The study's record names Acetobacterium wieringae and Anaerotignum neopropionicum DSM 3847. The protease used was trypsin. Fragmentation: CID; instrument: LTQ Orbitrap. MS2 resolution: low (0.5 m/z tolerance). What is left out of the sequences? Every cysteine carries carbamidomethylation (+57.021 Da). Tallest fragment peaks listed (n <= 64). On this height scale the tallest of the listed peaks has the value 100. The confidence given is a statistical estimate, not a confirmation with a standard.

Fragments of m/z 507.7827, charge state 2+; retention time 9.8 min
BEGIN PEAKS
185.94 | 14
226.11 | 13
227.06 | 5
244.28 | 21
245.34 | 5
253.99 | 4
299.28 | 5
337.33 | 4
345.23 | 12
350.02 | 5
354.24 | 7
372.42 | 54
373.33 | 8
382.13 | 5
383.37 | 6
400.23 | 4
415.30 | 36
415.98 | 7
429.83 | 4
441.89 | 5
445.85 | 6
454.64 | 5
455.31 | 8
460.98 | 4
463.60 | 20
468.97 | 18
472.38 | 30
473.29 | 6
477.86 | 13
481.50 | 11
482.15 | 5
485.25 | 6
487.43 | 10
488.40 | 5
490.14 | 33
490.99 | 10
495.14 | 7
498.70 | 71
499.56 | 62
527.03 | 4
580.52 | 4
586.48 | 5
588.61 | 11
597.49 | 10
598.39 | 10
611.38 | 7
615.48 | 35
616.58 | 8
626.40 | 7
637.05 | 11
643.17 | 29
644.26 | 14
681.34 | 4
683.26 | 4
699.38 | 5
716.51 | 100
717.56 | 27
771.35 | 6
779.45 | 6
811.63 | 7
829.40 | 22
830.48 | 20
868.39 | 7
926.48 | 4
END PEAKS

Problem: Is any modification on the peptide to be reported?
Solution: Nope.

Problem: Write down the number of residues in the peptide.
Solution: Length: 9 residues.

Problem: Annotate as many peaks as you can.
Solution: b2 = 185.94 | y2-H2O = 226.11 | y2 = 244.28 | b3 = 299.28 | y3 = 372.42 | y3 isotope = 373.33 | b4-NH3 = 383.37 | b4 = 400.23 | y7++ = 415.30 | y8-H2O++ = 463.60 | y8++ = 472.38 | y4 = 487.43 | p-H2O++ = 498.70 | y5-H2O = 597.49 | y5-NH3 = 598.39 | y5 = 615.48 | y5 isotope = 616.58 | b6-NH3 = 626.40 | b6 = 643.17 | b6 isotope = 644.26 | y6-NH3 = 699.38 | y6 = 716.51 | y6 isotope = 717.56 | y7-H2O = 811.63 | y7 = 829.40

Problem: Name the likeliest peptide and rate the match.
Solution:
1. ANLTQDKPK | 0.99

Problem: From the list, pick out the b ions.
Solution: b2, b3, b4 and b6.

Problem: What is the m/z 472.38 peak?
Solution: m/z 472.38 is y8++: the last 8 residues (NLTQDKPK), charge 2+.

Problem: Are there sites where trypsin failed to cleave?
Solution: No, none.

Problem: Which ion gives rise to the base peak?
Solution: m/z 716.51 is identified as y6, representing the last 6 residues (TQDKPK), charge 1+.